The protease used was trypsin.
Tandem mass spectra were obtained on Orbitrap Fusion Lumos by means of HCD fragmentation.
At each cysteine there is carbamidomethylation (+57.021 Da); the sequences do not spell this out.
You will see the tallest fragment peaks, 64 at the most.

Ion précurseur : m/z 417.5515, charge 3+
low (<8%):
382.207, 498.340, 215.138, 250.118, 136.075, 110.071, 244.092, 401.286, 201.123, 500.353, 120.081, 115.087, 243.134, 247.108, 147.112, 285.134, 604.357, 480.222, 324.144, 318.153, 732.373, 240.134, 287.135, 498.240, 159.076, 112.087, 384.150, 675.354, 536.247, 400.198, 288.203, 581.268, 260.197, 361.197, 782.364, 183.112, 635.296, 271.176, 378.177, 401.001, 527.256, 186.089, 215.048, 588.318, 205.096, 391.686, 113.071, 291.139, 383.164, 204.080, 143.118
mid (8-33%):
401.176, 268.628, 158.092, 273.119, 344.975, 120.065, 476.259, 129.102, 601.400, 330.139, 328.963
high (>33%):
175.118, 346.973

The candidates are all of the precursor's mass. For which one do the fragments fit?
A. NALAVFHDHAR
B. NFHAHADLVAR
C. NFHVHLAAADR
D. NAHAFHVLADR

(A)
b and y ions matched in the spectrum: 7 for A, 1 for B, 4 for C and 2 for D.

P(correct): 0.95
Identified fragments: imm. H = 110.07 | imm. R-NH3 = 112.09 | imm. F = 120.08 | a2 = 158.09 | y1 = 175.12 | b2 = 186.09 | a3 = 271.18 | y5 2+ = 318.15 | y6 2+ = 391.69 | y4-H2O = 480.22 | y4 = 498.24 | y5 = 635.30 | y6 = 782.36